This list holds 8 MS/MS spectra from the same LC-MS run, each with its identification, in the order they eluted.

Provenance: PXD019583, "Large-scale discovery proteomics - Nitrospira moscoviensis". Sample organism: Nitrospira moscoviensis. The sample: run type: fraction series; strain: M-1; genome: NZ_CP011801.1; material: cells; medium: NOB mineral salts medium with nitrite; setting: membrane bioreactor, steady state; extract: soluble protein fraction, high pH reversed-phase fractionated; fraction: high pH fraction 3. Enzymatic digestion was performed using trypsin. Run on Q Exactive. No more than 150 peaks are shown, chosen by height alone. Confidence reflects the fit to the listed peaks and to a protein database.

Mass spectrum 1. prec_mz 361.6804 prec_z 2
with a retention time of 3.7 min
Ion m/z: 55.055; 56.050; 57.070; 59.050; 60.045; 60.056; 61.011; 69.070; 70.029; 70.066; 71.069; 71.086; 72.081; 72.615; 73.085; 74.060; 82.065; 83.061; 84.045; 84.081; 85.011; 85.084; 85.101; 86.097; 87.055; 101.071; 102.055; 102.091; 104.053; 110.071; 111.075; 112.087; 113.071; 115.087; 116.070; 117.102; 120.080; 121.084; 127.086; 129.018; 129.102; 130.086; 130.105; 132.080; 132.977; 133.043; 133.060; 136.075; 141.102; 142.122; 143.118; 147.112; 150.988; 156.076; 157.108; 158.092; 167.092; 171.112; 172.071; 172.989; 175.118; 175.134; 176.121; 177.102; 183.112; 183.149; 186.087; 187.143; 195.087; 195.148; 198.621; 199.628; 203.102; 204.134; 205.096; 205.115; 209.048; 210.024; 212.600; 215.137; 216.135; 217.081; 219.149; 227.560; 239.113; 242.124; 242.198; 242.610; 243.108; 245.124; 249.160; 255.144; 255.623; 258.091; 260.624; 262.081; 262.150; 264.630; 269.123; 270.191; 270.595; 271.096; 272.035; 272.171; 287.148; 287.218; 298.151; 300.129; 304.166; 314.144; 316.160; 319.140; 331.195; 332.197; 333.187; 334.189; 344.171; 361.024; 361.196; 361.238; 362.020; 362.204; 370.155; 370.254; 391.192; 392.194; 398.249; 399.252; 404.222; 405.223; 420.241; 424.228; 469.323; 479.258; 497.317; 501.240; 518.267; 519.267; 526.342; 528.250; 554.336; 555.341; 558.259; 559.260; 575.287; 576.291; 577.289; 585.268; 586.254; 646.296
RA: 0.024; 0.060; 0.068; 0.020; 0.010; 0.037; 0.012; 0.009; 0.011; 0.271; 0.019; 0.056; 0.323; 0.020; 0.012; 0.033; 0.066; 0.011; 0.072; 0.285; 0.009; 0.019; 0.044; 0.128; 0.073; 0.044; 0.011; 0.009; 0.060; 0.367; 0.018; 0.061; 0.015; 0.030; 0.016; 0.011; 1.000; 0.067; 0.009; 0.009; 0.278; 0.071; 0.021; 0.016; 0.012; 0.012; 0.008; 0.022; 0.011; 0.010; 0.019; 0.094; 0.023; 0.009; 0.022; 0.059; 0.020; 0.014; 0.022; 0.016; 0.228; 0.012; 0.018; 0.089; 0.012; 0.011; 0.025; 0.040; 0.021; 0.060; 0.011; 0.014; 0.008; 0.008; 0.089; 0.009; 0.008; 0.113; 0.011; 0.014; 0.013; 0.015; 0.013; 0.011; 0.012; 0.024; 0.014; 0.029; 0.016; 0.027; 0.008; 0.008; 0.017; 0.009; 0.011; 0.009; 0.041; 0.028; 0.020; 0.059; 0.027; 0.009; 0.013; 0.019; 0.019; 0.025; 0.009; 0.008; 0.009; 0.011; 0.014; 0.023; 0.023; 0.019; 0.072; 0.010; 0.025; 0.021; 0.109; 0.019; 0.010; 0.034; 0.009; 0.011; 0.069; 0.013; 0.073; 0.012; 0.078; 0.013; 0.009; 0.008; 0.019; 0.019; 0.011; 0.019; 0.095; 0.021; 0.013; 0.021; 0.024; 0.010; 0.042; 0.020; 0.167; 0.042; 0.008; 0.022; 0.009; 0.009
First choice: FGNAASR
Est. probability: 99%
Theoretical neutral mass: 721.3507 Da
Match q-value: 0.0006
Source protein: Cysteine desulfurase IscS (iscS, A0A0K2GIC1)
Residues whose order the peaks leave open: none
Labelled peaks: y1 175.118; y2 262.150; y3 333.187; y4 404.222; y5 518.267; y6 575.287; b2 205.096; b3 319.140; y1-H2O 157.108; y1-NH3 158.092; y2-NH3 245.124; y3-NH3 316.160; y5-NH3 501.240; y6-NH3 558.259; a2 177.102; internal GNA 243.108; internal GNAA 314.144; imm. S 60.045; imm. N 87.055; imm. R-NH3 112.087; imm. F 120.080; imm. F 13C 121.084; y1 13C 176.121; y3 13C 334.189; y4 13C 405.223; y5 13C 519.267; y6-NH3 13C 559.260; y6 13C 576.291

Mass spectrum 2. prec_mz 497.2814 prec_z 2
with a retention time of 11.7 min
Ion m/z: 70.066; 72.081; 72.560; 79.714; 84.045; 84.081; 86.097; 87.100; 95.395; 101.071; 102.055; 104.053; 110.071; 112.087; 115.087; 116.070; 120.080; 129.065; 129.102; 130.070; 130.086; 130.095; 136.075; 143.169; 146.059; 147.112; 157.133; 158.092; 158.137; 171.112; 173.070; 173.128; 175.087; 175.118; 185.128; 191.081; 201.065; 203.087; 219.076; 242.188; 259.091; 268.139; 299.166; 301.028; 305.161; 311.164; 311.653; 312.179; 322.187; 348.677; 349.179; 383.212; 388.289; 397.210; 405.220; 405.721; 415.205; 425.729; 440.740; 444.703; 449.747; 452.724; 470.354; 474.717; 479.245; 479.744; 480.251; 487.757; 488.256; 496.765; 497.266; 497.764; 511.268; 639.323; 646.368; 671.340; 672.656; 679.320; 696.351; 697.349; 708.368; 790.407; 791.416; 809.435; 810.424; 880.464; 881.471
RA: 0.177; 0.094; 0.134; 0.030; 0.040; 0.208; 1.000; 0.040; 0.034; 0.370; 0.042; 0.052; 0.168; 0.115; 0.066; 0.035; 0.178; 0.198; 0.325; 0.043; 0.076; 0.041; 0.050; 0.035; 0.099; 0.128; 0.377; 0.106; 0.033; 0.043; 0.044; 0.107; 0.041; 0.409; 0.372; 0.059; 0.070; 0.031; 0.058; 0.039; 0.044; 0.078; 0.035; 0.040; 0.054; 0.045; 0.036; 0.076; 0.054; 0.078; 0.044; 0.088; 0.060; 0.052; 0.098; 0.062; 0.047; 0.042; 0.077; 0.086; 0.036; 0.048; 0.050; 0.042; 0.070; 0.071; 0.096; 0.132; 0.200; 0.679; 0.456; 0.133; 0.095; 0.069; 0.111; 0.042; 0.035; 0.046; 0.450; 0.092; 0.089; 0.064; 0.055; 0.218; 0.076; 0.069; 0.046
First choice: LALGQQAHR
Est. probability: 99%
Theoretical neutral mass: 992.5516 Da
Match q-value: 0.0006
Source protein: Uncharacterized protein (NITMOv2_0261, A0A0K2G6Z1)
Residues whose order the peaks leave open: none
Labelled peaks: y1 175.118; y2 312.179; y3 383.212; y4 511.268; y5 639.323; y6 696.351; y6++ 348.677; y7 809.435; y7++ 405.220; y8 880.464; y8++ 440.740; b2 185.128; y1-NH3 158.092; y5-NH3++ 311.653; y6-NH3 679.320; a2 157.133; internal LG 171.112; imm. Q-NH3 84.045; imm. L/I 86.097; imm. Q 101.071; imm. H 110.071; imm. R-NH3 112.087; imm. L/I 13C 87.100; a2 13C 158.137; y6++ 13C 349.179; y7++ 13C 405.721; y6 13C 697.349; y8 13C 881.471

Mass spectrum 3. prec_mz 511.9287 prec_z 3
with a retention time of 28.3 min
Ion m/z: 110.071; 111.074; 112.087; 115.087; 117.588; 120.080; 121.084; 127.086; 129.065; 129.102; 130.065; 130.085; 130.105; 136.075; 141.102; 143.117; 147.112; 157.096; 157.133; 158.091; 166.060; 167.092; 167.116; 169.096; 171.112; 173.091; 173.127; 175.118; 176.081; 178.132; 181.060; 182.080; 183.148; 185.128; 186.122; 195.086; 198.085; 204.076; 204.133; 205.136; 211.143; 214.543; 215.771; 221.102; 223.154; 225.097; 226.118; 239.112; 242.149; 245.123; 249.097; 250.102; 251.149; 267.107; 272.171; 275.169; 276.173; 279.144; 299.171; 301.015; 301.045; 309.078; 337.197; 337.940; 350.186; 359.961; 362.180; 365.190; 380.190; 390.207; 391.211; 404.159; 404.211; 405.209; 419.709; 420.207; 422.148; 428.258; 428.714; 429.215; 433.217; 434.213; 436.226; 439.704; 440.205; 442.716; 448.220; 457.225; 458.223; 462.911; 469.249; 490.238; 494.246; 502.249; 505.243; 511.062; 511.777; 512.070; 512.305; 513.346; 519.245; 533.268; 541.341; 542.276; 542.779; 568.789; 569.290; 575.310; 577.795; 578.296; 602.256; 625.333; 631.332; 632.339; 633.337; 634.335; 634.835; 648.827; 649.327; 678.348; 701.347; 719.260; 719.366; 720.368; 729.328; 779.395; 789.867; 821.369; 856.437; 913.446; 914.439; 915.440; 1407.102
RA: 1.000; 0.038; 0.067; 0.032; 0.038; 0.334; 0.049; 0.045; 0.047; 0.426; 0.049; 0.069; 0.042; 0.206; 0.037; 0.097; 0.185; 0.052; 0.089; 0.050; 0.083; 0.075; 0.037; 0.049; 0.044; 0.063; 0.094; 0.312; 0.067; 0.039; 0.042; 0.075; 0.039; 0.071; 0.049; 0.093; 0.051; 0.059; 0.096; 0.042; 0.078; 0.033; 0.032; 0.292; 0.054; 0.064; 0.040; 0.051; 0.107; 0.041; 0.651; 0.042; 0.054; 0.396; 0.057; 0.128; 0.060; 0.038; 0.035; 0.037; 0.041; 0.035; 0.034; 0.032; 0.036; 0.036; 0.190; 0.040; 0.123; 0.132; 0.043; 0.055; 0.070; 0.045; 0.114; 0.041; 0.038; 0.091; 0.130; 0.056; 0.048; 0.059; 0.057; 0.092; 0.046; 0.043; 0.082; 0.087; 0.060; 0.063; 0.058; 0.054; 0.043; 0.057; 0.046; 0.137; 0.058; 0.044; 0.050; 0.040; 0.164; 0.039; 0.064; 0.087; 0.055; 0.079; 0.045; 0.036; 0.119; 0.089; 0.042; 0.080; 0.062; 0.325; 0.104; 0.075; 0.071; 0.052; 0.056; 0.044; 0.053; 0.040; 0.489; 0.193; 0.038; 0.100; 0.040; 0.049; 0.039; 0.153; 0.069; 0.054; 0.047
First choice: EHLAGLGHSIEQSR
Est. probability: 99%
Theoretical neutral mass: 1532.7696 Da
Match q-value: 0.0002
Source protein: Chromosome partition protein Smc (smc, A0A0K2G869)
Residues whose order the peaks leave open: E1-H2, G5-L6, Q12-S13
Labelled peaks: y1 175.118; y3 390.207; y4 519.245; y5 632.339; y6 719.366; y7++ 428.714; y8 913.446; y8++ 457.225; y10++ 542.276; y11++ 577.795; b2 267.107; b3 380.190; b4++ 226.118; b7 678.348; y1-NH3 158.091; y2-NH3 245.123; y6-H2O 701.347; y7-H2O++ 419.709; y8-H2O++ 448.220; y10-H2O++ 533.268; y11-H2O++ 568.789; y12-H2O++ 625.333; b2-H2O 249.097; b3-H2O 362.180; b4-H2O 433.217; b5-H2O 490.238; b9-H2O++ 442.716; a2 239.112; internal AG 129.065; internal GL-CO 143.117; internal LA-CO 157.133; internal GH-CO 167.092; internal GL 171.112; internal LA 185.128; internal GH 195.086; internal HL-CO 223.154; internal HS 225.097; internal LAG 242.149; internal HL 251.149; internal AGLG 299.171; internal GLGH 365.190; internal SIEQ 458.223; imm. H 110.071; imm. R-NH3 112.087; imm. H 13C 111.074; b2-H2O 13C 250.102; y3 13C 391.211; y7-H2O++ 13C 420.207; y7++ 13C 429.215; y10++ 13C 542.779; y11-H2O++ 13C 569.290; y11++ 13C 578.296; y5 13C 633.337; y5 13C2 634.335; y6 13C 720.368

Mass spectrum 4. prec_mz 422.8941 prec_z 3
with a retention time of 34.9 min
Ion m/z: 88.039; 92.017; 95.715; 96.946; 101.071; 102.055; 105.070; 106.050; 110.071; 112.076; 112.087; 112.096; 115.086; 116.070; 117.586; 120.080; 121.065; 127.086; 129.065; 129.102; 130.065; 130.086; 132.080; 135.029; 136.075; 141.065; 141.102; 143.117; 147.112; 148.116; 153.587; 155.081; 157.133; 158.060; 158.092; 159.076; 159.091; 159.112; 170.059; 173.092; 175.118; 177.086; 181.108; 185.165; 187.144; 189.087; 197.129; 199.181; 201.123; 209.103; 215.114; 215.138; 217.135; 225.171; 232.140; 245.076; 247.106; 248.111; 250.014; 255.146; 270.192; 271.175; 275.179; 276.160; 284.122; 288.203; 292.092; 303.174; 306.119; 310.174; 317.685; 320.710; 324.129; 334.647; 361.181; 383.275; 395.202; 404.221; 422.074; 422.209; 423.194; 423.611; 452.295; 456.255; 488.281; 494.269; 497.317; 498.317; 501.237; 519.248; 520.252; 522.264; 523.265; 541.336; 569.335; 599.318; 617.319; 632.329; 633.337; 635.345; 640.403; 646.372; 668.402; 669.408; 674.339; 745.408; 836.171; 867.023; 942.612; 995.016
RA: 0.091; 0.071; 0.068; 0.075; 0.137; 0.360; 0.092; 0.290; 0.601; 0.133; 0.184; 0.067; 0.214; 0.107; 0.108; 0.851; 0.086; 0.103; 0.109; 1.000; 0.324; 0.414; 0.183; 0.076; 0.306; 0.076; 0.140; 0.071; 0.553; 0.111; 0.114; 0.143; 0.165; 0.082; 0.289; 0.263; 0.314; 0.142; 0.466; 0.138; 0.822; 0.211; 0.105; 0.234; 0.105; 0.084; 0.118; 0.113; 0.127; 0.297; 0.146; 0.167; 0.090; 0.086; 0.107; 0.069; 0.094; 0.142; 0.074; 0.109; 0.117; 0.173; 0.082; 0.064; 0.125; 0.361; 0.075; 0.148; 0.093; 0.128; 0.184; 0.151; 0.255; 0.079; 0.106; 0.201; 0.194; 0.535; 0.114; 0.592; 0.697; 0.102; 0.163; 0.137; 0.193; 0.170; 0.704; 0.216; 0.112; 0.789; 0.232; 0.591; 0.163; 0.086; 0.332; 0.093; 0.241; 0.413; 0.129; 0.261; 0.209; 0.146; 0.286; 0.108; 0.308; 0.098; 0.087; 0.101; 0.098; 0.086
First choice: HADVVLIDTAGR
Est. probability: 90%
Theoretical neutral mass: 1265.6728 Da
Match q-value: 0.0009
Source protein: Signal recognition particle receptor FtsY (ftsY, A0A0K2GIP2)
Residues whose order the peaks leave open: H1-A2
Labelled peaks: y1 175.118; y2 232.140; y3 303.174; y4 404.221; y5 519.248; y6 632.329; y7 745.408; b2 209.103; b3 324.129; b5 522.264; b6 635.345; y1-NH3 158.092; y2-NH3 215.114; y5-H2O 501.237; b3-H2O 306.119; a2 181.108; a5 494.269; imm. D 88.039; imm. H 110.071; imm. R-NH3 112.087; y5 13C 520.252; b5 13C 523.265; y6 13C 633.337

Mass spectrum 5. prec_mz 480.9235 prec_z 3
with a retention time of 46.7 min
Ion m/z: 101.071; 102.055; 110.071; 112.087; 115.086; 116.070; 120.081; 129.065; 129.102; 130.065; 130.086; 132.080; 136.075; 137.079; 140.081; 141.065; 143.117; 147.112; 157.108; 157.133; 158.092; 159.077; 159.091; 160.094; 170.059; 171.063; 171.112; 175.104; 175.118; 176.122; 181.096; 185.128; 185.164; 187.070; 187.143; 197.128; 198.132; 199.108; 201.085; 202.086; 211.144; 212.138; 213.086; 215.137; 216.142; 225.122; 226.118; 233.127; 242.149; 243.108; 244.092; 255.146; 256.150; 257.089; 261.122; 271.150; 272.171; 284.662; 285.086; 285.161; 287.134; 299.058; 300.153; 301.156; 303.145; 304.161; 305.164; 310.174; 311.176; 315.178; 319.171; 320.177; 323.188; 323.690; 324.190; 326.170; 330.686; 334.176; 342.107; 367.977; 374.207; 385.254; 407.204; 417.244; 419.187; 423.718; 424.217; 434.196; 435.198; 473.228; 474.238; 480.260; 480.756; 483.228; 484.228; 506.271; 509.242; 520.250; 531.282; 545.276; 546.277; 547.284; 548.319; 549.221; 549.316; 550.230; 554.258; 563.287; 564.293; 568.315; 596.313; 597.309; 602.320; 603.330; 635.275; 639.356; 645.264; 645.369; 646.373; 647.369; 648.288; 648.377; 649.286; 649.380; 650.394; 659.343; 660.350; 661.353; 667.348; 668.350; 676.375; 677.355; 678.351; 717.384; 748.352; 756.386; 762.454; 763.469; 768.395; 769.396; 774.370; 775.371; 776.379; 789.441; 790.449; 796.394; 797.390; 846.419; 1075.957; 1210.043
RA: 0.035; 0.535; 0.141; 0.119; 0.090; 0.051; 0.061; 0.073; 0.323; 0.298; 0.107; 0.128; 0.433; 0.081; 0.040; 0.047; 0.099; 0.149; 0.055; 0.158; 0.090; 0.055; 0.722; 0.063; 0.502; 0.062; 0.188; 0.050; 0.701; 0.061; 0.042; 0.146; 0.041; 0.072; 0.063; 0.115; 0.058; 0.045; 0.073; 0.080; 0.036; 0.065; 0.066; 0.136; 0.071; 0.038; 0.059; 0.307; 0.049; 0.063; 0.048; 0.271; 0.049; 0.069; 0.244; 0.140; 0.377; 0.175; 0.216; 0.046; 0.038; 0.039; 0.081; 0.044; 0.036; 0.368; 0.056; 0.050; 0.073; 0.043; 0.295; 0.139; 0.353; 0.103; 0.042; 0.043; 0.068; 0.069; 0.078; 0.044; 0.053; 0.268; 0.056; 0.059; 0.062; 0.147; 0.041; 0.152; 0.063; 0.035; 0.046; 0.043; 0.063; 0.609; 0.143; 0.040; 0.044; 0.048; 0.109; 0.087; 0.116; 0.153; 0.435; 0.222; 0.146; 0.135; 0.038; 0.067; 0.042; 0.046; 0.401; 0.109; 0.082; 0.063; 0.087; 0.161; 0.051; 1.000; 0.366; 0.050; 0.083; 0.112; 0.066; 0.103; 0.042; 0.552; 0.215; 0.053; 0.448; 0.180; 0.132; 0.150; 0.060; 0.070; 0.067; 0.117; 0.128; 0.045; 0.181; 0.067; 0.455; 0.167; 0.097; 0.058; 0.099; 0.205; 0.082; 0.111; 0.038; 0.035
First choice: GGRPDLAEPYLPR
Est. probability: 99%
Theoretical neutral mass: 1439.7521 Da
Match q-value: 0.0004
Source protein: AB hydrolase-1 domain-containing protein (NITMOv2_3837, A0A0K2GH09)
Residues whose order the peaks leave open: G1-R3, P4-D5
Labelled peaks: y1 175.118; y2 272.171; y3 385.254; y4 548.319; y5 645.369; y5++ 323.188; b3 271.150; b5 483.228; b6 596.313; b7 667.348; b7++ 334.176; b8 796.394; y1-H2O 157.108; y1-NH3 158.092; y2-NH3 255.146; a6 568.315; a7 639.356; a8 768.395; internal DLA 300.153; internal PDL 326.170; internal PYL 374.207; imm. E 102.055; imm. R-NH3 112.087; imm. Y 136.075; imm. Y 13C 137.079; y1 13C 176.122; y2-NH3 13C 256.150; y5++ 13C 323.690; y5++ 13C2 324.190; b5 13C 484.228; y5 13C 646.373; b7 13C 668.350; a8 13C 769.396

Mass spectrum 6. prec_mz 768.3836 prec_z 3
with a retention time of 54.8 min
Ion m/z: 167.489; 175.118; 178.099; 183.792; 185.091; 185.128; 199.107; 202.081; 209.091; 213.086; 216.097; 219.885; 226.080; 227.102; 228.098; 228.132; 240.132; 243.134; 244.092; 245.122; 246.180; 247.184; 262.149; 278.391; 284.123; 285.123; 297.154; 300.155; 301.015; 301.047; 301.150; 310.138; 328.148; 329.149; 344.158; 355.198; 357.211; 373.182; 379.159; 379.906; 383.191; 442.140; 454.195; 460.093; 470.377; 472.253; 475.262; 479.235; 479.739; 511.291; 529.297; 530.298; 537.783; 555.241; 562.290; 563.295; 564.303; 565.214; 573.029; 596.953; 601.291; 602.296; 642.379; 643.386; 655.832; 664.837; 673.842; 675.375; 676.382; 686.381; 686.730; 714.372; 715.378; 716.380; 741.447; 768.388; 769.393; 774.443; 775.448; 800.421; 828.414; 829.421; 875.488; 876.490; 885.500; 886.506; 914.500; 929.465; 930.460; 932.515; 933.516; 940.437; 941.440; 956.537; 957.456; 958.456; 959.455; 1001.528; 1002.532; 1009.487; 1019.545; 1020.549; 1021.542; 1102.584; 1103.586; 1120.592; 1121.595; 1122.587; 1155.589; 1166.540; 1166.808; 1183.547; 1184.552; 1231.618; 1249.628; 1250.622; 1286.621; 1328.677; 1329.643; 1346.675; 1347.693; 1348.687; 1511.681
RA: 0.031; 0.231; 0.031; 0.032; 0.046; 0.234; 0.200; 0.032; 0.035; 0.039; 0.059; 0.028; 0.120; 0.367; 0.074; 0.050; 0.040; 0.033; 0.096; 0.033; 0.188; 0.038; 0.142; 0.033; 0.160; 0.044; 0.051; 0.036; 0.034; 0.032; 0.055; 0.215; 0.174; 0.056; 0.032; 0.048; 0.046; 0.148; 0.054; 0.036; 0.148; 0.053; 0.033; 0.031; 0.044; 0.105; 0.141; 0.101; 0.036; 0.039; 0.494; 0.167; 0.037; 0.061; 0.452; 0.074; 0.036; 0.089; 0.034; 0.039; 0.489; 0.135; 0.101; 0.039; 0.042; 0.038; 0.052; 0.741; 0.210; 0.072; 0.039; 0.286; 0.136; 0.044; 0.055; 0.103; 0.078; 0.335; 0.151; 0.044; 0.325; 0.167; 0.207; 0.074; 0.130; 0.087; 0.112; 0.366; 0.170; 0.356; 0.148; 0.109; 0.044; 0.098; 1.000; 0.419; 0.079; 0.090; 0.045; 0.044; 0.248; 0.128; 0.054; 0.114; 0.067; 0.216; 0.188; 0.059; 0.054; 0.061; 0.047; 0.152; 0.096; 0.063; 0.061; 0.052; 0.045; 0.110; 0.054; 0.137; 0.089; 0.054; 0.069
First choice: RTDVEINEPETSGTVLSNVSR
Est. probability: 99%
Theoretical neutral mass: 2302.1401 Da
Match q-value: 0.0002
Source protein: IPT/TIG domain-containing protein (NITMOv2_2480, A0A0K2GD69)
Residues whose order the peaks leave open: R1-D3, N18-V19
Labelled peaks: y1 175.118; y2 262.149; y4 475.262; y5 562.290; y6 675.375; y7 774.443; y8 875.488; y9 932.515; y10 1019.545; y11 1120.592; y12 1249.628; y13 1346.675; y13++ 673.842; b3 373.182; b4 472.253; b5 601.291; b5++ 301.150; b6 714.372; b7 828.414; b8 957.456; b8++ 479.235; b10 1183.547; y2-NH3 245.122; y9-H2O 914.500; y10-H2O 1001.528; y11-H2O 1102.584; y12-H2O 1231.618; y13-H2O 1328.677; y13-NH3 1329.643; y13-H2O++ 664.837; b8-NH3 940.437; b10-NH3 1166.540; b14-H2O 1511.681; a6 686.381; a7 800.421; a8 929.465; prec+++ 768.388; internal EP-CO 199.107; internal SN 202.081; internal EP-H2O 209.091; internal NE-CO 216.097; internal NE-H2O 226.080; internal EP 227.102; internal IN 228.132; internal EI 243.134; internal NE 244.092; internal PET-H2O 310.138; internal PET 328.148; internal PET 13C 329.149; b8++ 13C 479.739; y5 13C 563.295; y5 13C2 564.303; b5 13C 602.296; y6 13C 676.382; b6 13C 715.378; b6 13C2 716.380; y7 13C 775.448; b7 13C 829.421; y8 13C 876.490; a8 13C 930.460; y9 13C 933.516; b8-NH3 13C 941.440; b8 13C 958.456; b8 13C2 959.455; y10-H2O 13C 1002.532; y10 13C 1020.549; y11-H2O 13C 1103.586; y11 13C 1121.595; b10 13C 1184.552; y12 13C 1250.622

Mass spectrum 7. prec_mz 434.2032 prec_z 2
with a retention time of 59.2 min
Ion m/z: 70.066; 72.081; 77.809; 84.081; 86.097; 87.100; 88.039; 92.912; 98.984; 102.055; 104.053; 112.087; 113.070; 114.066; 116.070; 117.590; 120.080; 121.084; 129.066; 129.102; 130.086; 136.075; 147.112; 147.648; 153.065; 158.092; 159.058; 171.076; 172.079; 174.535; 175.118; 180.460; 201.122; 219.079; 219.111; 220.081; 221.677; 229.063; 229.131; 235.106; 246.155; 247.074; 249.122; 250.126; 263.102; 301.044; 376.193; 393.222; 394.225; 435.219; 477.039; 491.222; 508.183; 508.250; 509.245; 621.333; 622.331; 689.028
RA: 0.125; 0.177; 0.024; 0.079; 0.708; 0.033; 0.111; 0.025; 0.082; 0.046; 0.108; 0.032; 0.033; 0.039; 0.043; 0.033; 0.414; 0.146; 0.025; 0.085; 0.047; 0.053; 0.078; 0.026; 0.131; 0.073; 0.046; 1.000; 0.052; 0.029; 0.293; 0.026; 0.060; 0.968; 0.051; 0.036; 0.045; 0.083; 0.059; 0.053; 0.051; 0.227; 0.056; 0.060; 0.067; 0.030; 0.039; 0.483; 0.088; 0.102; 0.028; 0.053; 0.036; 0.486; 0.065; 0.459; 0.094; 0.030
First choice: DMLDFAR
Est. probability: 99%
Theoretical neutral mass: 866.3956 Da
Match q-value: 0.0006
Source protein: Phosphoglycerate kinase (pgk, A0A0K2G913)
Residues whose order the peaks leave open: D1-M2
Labelled peaks: y1 175.118; y2 246.155; y3 393.222; y4 508.250; y5 621.333; b2 247.074; y1-NH3 158.092; y2-NH3 229.131; y3-NH3 376.193; y4-NH3 491.222; b2-H2O 229.063; a1 88.039; a2 219.079; internal FA 219.111; internal DF-CO 235.106; internal DF 263.102; imm. L/I 86.097; imm. M 104.053; imm. R-NH3 112.087; imm. F 120.080; imm. L/I 13C 87.100; a2 13C 220.081; y3 13C 394.225; y5 13C 622.331

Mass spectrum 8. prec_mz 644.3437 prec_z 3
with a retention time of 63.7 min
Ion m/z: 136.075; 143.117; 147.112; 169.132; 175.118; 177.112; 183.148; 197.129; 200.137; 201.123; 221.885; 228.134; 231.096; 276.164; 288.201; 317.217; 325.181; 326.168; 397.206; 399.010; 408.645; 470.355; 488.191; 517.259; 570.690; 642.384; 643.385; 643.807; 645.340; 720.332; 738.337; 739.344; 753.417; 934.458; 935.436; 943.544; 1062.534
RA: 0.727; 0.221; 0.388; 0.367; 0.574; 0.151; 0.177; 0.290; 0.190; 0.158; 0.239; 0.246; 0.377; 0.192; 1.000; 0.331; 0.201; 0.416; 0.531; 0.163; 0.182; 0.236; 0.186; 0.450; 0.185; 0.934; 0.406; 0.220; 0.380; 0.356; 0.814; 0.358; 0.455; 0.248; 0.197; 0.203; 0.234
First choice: DLVHDGTPVQVQPLDAVK
Est. probability: 90%
Theoretical neutral mass: 1930.0160 Da
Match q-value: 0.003
Source protein: Putative Acriflavine resistance protein acrA (NITMOv2_0595, A0A0K2G7T2)
Residues whose order the peaks leave open: D1-T7, P8-V9, Q10-Q12, P13-D15, A16-V17
Labelled peaks: y1 147.112; y3 317.217; y6 642.384; b7 738.337; b9 934.458; y7-NH3 753.417; b7-H2O 720.332; a2 201.123; internal PLD 326.168; internal PLDA 397.206; y6 13C 643.385; b7 13C 739.344